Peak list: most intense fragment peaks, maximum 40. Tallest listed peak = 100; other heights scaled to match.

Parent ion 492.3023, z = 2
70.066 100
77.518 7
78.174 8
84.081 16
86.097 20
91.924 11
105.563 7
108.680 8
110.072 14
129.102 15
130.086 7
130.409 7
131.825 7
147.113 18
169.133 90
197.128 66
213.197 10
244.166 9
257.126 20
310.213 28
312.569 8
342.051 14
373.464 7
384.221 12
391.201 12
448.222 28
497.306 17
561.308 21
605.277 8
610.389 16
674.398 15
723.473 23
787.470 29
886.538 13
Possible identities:
1) PVIILGPM[Oxidation]K, 0.98
Mods: oxidation on M8
Molecular formula: C46H82N10O11S
Error: +1.5 ppm
Matched intensity: 77%
Cleavages seen: 7 of 8
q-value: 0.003
Residues whose order the peaks leave open: P7-M8
Fragment annotation:
70.066 100 imm. P
77.518 7 none
78.174 8 none
84.081 16 imm. K-NH3
86.097 20 imm. L/I
91.924 11 none
105.563 7 none
108.680 8 none
110.072 14 none
129.102 15 y1-H2O
130.086 7 y1-NH3
130.409 7 none
131.825 7 none
147.113 18 y1
169.133 90 a2
197.128 66 b2
213.197 10 none
244.166 9 none
257.126 20 none
310.213 28 b3
312.569 8 none
342.051 14 none
373.464 7 none
384.221 12 none
391.201 12 y3
448.222 28 y4
497.306 17 y5-CH4SO
561.308 21 y5
605.277 8 none
610.389 16 y6-CH4SO
674.398 15 y6
723.473 23 y7-CH4SO
787.470 29 y7
886.538 13 y8

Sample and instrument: Species: Homo sapiens. Conditions of this sample: material: cell line lysate, R-catcher-enriched proteins; treatment: R-catcher pull-down (N-terminal arginylation binder); extract: whole-protein tryptic digest, high-pH RPLC fractionated; fraction: high-pH fraction 03. Cleavage enzyme: trypsin. The instrument was Q Exactive, and the fragmentation method was HCD.